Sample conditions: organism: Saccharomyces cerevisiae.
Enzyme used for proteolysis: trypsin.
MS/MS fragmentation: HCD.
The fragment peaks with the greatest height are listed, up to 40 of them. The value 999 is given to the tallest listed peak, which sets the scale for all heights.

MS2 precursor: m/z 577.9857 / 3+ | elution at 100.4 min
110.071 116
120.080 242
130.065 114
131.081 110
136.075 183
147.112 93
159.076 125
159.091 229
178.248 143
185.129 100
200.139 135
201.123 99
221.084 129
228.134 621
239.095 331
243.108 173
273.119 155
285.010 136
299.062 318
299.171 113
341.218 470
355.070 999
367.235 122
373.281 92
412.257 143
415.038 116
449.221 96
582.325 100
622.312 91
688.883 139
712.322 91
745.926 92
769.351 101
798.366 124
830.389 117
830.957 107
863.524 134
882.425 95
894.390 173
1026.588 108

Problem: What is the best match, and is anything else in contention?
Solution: AGNIVNHYYLVDLLK 99%

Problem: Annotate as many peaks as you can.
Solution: 136.075 Imm-Y | 243.108 b3 | 688.883 y11 2+ | 863.524 y7 | 110.071 Imm-H | 1026.588 y8 | 830.957 y14 2+ | 582.325 y9 2+ | 147.112 y1 | 373.281 y3

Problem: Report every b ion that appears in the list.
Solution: b3.

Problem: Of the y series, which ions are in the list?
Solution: y1, y3, y7, y8, y9, y11 and y14.

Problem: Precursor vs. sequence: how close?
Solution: By calculation the m/z is 577.9858, which means an error of -0.2 ppm.